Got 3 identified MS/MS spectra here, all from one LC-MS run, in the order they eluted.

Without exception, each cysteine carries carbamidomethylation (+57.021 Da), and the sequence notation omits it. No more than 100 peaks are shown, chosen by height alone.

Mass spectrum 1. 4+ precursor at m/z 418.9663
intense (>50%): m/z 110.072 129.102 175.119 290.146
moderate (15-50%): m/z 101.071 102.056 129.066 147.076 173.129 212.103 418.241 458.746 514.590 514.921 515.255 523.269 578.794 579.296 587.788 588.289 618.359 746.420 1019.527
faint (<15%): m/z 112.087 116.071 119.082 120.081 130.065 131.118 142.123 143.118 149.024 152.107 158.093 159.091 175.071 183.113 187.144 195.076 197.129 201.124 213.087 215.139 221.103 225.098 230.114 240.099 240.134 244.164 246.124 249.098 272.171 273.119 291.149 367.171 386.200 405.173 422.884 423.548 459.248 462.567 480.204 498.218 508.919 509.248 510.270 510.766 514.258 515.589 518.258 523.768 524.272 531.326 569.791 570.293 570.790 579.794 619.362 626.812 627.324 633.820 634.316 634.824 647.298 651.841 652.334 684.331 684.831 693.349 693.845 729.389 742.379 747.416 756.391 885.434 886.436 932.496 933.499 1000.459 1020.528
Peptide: SSLTQHSWQSLKDR (confidence 99%)
Peaks accounted for:
immonium Q	101.07
immonium H	110.07
immonium R-NH3	112.09
a2	147.08
y1-NH3	158.09
immonium W	159.09
internal SL-CO	173.13
b2	175.07
y1	175.12
internal SL-H2O	183.11
internal LT-CO	187.14
internal LT-H2O	197.13
internal SL	201.12
internal TQ-H2O	212.10
internal LT	215.14
internal HS	225.10
internal TQ	230.11
y2-NH3	273.12
y2	290.15
y2 13C	291.15
internal TQH	367.17
y9 3+	386.20
y11 3+	462.57
y8 2+	510.27
y4	531.33
y9-H2O 2+	569.79
y9-H2O 2+ 13C	570.29
y9-H2O 2+ 13C2	570.79
y9 2+	578.79
y9 2+ 13C	579.30
y9 2+ 13C2	579.79
y5	618.36
y5 13C	619.36
y10-H2O 2+	633.82
y10-NH3 2+	634.32
y11 2+	693.35
y11 2+ 13C	693.85
y6-NH3	729.39
y6	746.42
y7	932.50
y7 13C	933.50
y8	1019.53
y8 13C	1020.53

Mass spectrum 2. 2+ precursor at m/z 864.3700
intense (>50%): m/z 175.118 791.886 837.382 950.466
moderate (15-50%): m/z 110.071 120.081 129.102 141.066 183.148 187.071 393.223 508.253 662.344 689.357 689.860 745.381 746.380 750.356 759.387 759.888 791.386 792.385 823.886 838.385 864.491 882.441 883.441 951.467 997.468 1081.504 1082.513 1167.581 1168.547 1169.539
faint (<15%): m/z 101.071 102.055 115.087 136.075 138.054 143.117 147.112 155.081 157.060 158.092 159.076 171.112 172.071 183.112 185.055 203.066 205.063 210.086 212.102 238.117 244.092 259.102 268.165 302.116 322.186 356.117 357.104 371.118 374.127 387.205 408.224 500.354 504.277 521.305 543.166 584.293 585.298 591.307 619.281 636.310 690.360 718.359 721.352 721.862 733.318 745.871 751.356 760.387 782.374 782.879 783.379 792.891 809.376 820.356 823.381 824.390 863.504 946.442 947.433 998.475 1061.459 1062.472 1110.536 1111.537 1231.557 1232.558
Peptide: ADSN[Deamidated]GNSMLSNQDAFR (confidence 95%)
Peaks accounted for:
immonium Q	101.07
immonium F	120.08
y1-NH3	158.09
a2	159.08
y1	175.12
b2	187.07
internal GNS	259.10
y2	322.19
b4-H2O	371.12
internal SN[Deamidated]GN	374.13
y3	393.22
y4	508.25
b6-NH3	543.17
y5-NH3	619.28
y5	636.31
y6-NH3	733.32
y6	750.36
y6 13C	751.36
y7-NH3	820.36
y7	837.38
y7 13C	838.39
y8	950.47
y8 13C	951.47
y9	1081.50
y9 13C	1082.51
y10	1168.55

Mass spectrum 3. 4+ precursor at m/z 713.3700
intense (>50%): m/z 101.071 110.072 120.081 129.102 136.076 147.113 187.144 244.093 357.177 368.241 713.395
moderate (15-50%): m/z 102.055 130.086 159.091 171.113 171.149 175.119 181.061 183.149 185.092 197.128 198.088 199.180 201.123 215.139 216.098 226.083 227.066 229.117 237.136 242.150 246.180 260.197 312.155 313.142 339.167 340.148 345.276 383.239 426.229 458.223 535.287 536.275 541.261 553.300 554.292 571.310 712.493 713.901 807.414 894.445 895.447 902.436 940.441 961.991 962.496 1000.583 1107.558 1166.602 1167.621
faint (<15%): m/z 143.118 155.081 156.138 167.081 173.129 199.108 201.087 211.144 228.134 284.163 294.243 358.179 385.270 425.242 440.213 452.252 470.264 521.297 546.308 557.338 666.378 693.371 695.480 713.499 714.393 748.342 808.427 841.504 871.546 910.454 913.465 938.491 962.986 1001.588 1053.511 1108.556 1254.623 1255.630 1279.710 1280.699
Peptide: QDIITLQDPTNLDKFNVSNFYHVK isolated at M+1 (confidence 90%)
Peaks accounted for:
a1	101.07
immonium H	110.07
immonium F	120.08
y1-H2O	129.10
y1-NH3	130.09
immonium Y	136.08
y1	147.11
internal PT-CO	171.11
internal IT-CO	187.14
internal IT-H2O	197.13
internal PT	199.11
internal DI-CO	201.12
internal IT	215.14
a2	216.10
b2-H2O	226.08
b2-NH3	227.07
internal NL	228.13
internal DI	229.12
internal HV	237.14
internal LQ	242.15
b2	244.09
y2	246.18
b3-H2O	339.17
b3-NH3	340.15
b3	357.18
b3 13C	358.18
y3	383.24
b4-H2O	452.25
internal TLQD	458.22
b4	470.26
internal PTNLD	541.26
y4	546.31
b5-H2O	553.30
b5	571.31
b6-H2O	666.38
y5	693.37
y6	807.41
y7	894.45
y7 13C	895.45
b8-NH3	910.45
y15 2+	913.47
y16 2+	961.99
y16 2+ 13C	962.50
y9	1107.56
y9 13C	1108.56
y10	1254.62
y10 13C	1255.63

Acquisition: Sample species: Homo sapiens. Experimental condition: material: peripheral blood mononuclear cells; treatment: inflammatory stimulation; extract: nuclear proteins; method: Q Exactive LC-MS/MS. Digestion was done with trypsin. Dissociation method: HCD.